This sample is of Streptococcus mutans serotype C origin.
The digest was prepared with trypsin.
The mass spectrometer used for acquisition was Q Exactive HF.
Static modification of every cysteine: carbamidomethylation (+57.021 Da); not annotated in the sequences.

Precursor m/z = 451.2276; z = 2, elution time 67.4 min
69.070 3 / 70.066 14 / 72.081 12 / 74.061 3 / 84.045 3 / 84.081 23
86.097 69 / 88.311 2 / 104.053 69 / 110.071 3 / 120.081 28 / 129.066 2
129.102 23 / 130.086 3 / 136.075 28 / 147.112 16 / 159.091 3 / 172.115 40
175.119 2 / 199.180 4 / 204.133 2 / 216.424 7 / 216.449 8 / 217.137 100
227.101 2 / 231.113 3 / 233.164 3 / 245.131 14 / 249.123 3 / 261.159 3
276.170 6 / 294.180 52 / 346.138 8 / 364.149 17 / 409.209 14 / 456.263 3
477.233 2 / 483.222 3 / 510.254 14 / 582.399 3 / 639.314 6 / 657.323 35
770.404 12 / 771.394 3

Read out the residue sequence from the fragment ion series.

Given a precursor m/z of 451.2276 and a charge of 2+, the neutral mass equals 900.441 Da.

The y ions, taken from the C-terminus, build up from water plus a proton (19.018):
y1 147.112: +128.094 = K
y2 294.180: +147.068 = F
y3 409.209: +115.029 = D
y4 510.254: +101.045 = T
y5 657.323: +147.069 = F
y6 770.404: +113.081 = L/I
From: last y ion; to: whole peptide (MH+); difference: 131.04 = M

Answer: the peptide is MLFTDFK, with calculated mass 900.442 Da. The ladders do not distinguish L from I.

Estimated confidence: confident
Peak annotations: 74.061 [imm(T)] | 84.081 [imm(K-NH3)] | 86.097 [imm(L/I)] | 104.053 [imm(M)] | 120.081 [imm(F)] | 129.102 [y(1)-H2O] | 130.086 [y(1)-NH3] | 147.112 [y(1)] | 217.137 [a(2)] | 231.113 [FT-H2O internal] | 233.164 [LF-CO internal] | 245.131 [b(2)] | 249.123 [FT internal] | 261.159 [LF internal] | 276.170 [y(2)-H2O] | 294.180 [y(2)] | 346.138 [FTD-H2O internal] | 364.149 [FTD internal] | 409.209 [y(3)] | 477.233 [LFTD internal] | 510.254 [y(4)] | 639.314 [y(5)-H2O] | 657.323 [y(5)] | 770.404 [y(6)]